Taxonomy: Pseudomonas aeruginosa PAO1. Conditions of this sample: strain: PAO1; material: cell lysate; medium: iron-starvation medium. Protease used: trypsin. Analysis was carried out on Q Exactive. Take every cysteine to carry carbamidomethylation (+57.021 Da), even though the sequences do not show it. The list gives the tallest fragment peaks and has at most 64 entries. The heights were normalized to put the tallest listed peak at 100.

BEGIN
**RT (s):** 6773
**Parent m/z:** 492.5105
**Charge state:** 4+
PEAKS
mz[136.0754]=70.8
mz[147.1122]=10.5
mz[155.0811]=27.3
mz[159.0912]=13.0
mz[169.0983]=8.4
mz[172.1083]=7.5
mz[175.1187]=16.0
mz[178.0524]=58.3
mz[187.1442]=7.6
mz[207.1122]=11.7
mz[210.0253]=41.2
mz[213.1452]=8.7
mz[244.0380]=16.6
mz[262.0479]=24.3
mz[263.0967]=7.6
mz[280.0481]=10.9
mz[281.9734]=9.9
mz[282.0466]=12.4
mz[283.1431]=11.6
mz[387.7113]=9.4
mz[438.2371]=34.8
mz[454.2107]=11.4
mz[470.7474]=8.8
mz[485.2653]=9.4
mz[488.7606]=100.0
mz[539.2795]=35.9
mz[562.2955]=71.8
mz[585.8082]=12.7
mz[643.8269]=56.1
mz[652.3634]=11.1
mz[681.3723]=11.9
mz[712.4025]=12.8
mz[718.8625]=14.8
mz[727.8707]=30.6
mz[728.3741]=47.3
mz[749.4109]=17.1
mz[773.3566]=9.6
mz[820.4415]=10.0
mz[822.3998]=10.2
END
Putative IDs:
  VKPGMPAYFTTLSGEGRR 90%
Modifications: none; Chemical formula: C87H139N25O25S; Monoisotopic mass: 1966.0095 Da; Mass error: +1.7 ppm; Source protein: Pyoverdine export membrane fusion protein PvdR (pvdR, Q9I191); Taxon: Pseudomonas aeruginosa
Explained peaks: y1 +R (175.1187) | y7(2+) (387.7113) | y8(2+) +T (438.2371) | y9(2+) +T (488.7606) | y10(2+) +F (562.2955) | y11(2+) +Y (643.8269) | y13(2+) +PA (727.8707) | b7 (681.3723) | y13-18(2+) (718.8625) | internal PG (155.0811) | internal PA (169.0983) | internal PGMPA (454.2107) | imm Y (136.0754) | y13(2+) M+1 (728.3741)